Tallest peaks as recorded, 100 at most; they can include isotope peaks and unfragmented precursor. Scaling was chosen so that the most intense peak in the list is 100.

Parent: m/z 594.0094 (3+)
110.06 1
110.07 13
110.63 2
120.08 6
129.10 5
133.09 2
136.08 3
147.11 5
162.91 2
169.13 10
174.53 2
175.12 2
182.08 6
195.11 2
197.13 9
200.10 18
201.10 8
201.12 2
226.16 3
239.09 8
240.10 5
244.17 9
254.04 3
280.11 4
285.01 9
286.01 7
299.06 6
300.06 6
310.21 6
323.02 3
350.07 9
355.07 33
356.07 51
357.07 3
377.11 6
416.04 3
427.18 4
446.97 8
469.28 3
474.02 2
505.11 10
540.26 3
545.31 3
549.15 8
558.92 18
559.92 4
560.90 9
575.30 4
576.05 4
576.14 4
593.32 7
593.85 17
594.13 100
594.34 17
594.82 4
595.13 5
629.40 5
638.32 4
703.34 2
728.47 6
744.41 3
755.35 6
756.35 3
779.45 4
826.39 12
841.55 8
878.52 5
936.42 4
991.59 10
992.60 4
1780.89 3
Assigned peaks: {"147.11": "y1 +K", "629.40": "y5", "728.47": "y6 +V", "841.55": "y7 +L", "427.18": "b3 +[+57.0215]-THM", "540.26": "b4 +L", "755.35": "b6 +TN", "826.39": "b7 +A", "129.10": "y1-H2O", "110.07": "imm(H)", "756.35": "b6 isotope"}
Interpretation: [+57.0215]-THMLTNAILVQQIIK (unlikely, 30%) / TH[+57.0215]MLTNAILVQQIIK (unlikely, 10%) / other (possible, 60%)
The fragments leave the site open.
Measured neutral mass: 1779.006 Da

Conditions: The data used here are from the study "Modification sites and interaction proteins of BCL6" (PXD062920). The origin of the sample is Homo sapiens. The sample: material: BCL6 immunocomplex gel band; extract: BCL6 immunoprecipitation, in-gel trypsin digest; treatment: bait: BCL6. Protein digestion was performed with trypsin. Peptides were fragmented with HCD and the spectra were recorded on Orbitrap Fusion Lumos.